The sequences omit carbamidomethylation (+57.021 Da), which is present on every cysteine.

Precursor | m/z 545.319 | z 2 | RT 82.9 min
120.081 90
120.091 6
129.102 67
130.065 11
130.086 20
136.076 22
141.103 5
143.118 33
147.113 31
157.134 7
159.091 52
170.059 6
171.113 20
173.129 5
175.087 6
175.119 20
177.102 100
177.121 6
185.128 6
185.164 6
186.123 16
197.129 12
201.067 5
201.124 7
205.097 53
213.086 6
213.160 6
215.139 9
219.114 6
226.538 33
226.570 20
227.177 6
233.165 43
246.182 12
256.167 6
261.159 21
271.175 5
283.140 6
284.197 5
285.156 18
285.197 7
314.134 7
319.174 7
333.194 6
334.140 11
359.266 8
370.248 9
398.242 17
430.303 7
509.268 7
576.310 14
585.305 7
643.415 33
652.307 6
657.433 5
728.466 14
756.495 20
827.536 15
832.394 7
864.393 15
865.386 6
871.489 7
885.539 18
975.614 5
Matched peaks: 120.081 -> F immonium, 129.102 -> y1-H2O+, 130.086 -> y1-NH3+, 147.113 -> y1+, 177.102 -> a2+, 205.097 -> b2+, 246.182 -> y2+, 285.156 -> internal IGN, 334.140 -> b3+, 359.266 -> y3+, 398.242 -> internal IGNL, 643.415 -> y6+, 756.495 -> y7+, 885.539 -> y8+
First choice: GFEIGNLLVK
Reliability: 0.99
Modifications: none
Calculated mass: 1088.6230 Da
Matched intensity: 46%
Species: Fervidobacterium pennivorans
Stretches of unproven order: G1-F2, G5-L7

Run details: The sample was sourced from Fervidobacterium pennivorans DSM 9078. Recorded for this sample: strain: DSM 9078; genome: CP003260. Digest: trypsin. Acquisition was done on Orbitrap Exploris 480.